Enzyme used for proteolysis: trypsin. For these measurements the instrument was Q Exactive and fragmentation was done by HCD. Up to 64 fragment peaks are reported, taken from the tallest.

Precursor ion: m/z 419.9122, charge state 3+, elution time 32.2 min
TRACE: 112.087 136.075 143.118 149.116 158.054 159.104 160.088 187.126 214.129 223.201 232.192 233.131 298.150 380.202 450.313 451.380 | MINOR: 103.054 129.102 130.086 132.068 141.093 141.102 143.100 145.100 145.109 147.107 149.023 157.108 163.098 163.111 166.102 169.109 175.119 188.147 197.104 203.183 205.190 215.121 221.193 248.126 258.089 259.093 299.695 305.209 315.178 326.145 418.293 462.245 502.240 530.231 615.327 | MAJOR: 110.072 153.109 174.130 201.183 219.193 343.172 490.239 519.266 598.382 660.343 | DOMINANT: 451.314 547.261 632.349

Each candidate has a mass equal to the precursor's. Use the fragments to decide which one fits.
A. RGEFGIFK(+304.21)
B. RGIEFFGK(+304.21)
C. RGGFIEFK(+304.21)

Option A, RGEFGIFK(+304.21). Number of matched b and y ions: 8 for A, 2 for B and 5 for C.

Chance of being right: 0.99
Assigned peaks: imm. R-NH3 at 112.087, b2-NH3 at 197.104, b2 at 214.129, y2++ at 299.695, intact tag at 305.209, a3 at 315.178, b3-NH3 at 326.145, b3 at 343.172, y1 at 451.314, a4 at 462.245, b4 at 490.239, a5 at 519.266, b5-NH3 at 530.231, b5 at 547.261, y2 at 598.382, a6 at 632.349, b6 at 660.343